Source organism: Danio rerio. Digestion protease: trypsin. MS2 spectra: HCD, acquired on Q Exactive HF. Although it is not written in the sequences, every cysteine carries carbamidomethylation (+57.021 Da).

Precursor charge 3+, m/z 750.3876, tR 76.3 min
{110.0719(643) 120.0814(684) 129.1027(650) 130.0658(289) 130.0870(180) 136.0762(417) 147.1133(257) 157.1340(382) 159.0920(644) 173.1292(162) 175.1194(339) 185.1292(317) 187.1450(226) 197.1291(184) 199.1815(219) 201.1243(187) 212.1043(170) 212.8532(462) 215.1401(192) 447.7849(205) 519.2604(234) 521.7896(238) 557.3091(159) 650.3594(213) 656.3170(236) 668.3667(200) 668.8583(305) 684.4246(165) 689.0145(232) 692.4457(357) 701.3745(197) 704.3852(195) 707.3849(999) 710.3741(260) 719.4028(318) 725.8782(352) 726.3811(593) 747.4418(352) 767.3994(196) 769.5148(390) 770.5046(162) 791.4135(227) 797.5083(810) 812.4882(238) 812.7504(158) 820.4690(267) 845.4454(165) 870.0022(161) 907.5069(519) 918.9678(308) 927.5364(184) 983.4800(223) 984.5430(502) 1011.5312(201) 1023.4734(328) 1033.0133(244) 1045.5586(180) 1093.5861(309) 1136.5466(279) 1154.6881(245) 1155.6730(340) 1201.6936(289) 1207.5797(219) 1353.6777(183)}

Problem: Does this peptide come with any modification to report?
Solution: The answer is no.

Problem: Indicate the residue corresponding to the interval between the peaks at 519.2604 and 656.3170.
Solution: Taking the difference yields 137.0566, in agreement with histidine (H), residue mass 137.0589.

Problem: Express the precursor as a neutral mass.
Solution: That works out to 2248.141 Da: (m/z − 1.00728) × 3.

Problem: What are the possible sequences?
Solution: AIVEHELLHALGFYHEQSR
Match confidence: very high, 99%
Alternative assignments: none

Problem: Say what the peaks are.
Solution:
- immonium H, 110.0719
- immonium F, 120.0814
- immonium Y, 136.0762
- a2, 157.1340
- y1, 175.1194
- b2, 185.1292
- y4, 519.2604
- b9²⁺, 521.7896
- b10²⁺, 557.3091
- y5, 656.3170
- y17³⁺, 689.0145
- y15²⁺, 918.9678
- y16²⁺, 983.4800
- y8, 1023.4734
- y17²⁺, 1033.0133
- y9, 1136.5466
- y10, 1207.5797
Further peaks fit a co-eluting peptide: LIGRPFIPPYWSLGFQISR [z=3] - b6 684.4246, y6 707.3849, b7 797.5083, y7 820.4690, y8 907.5069, y9 1093.5861